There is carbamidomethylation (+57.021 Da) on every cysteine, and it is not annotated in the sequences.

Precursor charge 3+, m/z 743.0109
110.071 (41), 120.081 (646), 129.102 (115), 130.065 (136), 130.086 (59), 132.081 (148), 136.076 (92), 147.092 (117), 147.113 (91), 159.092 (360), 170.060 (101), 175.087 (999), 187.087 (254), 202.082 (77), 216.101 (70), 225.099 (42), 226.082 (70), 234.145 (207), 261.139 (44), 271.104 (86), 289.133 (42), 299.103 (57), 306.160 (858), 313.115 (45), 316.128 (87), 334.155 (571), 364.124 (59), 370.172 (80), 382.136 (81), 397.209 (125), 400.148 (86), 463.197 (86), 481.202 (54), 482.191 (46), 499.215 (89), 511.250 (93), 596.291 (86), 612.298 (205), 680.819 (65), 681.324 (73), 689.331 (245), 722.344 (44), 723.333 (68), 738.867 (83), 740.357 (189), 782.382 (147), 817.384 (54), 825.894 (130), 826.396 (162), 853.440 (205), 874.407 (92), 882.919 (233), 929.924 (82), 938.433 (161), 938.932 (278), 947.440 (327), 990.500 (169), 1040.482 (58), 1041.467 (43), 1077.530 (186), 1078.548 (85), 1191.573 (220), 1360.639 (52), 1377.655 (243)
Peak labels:
- 110.071: imm H
- 120.081: imm F
- 129.102: y1-H2O
- 130.086: y1-NH3
- 136.076: imm Y
- 147.113: y1
- 159.092: imm W
- 202.082: int. NS
- 225.099: int. SH
- 234.145: y2
- 306.160: a2
- 316.128: int. WE
- 334.155: b2
- 397.209: y3
- 463.197: b3
- 511.250: y4
- 596.291: y10^2
- 612.298: y5
- 680.819: y11-NH3^2
- 681.324: y11-NH3^2 iso1
- 689.331: y11^2
- 722.344: y6-H2O
- 723.333: y6-NH3
- 738.867: y12^2
- 740.357: y6
- 782.382: y13^2
- 817.384: y14-NH3^2
- 825.894: y14^2
- 826.396: y14^2 iso1
- 853.440: y7
- 874.407: y15-NH3^2
- 882.919: y15^2
- 938.433: y16-H2O^2
- 938.932: y16-NH3^2
- 947.440: y16^2
- 990.500: y8
- 1040.482: y17^2
- 1077.530: y9
- 1191.573: y10
- 1360.639: y11-NH3
- 1377.655: y11
Proposed peptide: FWENSSVWNSHLQTNYSK, probability 99%
Calculated monoisotopic mass: 2226.0130 Da
Precursor error: -1.0 ppm
Bonds covered: 17 of 17
From protein: N-terminal EF-hand calcium-binding protein 1 (NECAB1, Q8N987)
Residues: 304-321
Taxon: Homo sapiens
Precursor neutral mass: 2226.011 Da

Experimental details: Sample species: Homo sapiens. Fragmentation | HCD.